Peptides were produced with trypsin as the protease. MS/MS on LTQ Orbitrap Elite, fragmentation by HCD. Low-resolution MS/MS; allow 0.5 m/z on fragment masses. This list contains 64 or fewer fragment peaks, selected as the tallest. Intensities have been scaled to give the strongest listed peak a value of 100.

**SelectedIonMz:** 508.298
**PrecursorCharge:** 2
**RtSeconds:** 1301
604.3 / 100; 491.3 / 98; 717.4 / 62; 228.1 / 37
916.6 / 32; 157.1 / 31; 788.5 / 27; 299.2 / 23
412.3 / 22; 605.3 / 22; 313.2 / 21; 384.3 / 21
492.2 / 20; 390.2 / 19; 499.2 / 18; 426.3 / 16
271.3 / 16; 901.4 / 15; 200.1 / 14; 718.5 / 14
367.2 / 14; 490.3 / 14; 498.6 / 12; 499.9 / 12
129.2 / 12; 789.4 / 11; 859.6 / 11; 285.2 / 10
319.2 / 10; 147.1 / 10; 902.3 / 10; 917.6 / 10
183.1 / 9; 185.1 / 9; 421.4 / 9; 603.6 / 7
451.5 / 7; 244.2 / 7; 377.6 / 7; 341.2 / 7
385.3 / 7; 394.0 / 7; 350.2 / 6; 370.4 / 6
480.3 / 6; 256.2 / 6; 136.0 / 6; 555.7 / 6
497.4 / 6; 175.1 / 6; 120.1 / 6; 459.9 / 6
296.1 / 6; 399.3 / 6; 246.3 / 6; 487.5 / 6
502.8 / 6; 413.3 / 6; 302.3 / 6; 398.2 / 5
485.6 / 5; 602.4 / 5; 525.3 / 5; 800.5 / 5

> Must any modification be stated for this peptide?
None.

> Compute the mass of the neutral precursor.
First m/z − 1.00728, then × 2: 1014.581 Da.

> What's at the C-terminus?
R (arginine).

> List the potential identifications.
1. VGAALLTASGR - 0.99

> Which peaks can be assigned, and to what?
129.2 (a2); 157.1 (b2); 175.1 (y1); 200.1 (a3); 228.1 (b3); 246.3 (y5 2+); 271.3 (a4); 299.2 (b4); 302.3 (y3-NH3); 319.2 (y3); 384.3 (a5); 390.2 (y4); 412.3 (b5); 413.3 (b5 iso1); 491.3 (y5); 492.2 (y5 iso1); 497.4 (a6); 499.2 (prec-H2O 2+); 525.3 (b6); 604.3 (y6); 605.3 (y6 iso1); 717.4 (y7); 718.5 (y7 iso1); 788.5 (y8); 789.4 (y8 iso1); 859.6 (y9); 916.6 (y10); 917.6 (y10 iso1)

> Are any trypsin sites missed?
None were missed.

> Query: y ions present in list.
y1, y3, y4, y5, y6, y7, y8, y9 and y10.

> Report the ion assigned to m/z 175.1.
The identity of the m/z 175.1 peak is y1: the last residue (R), charge 1+.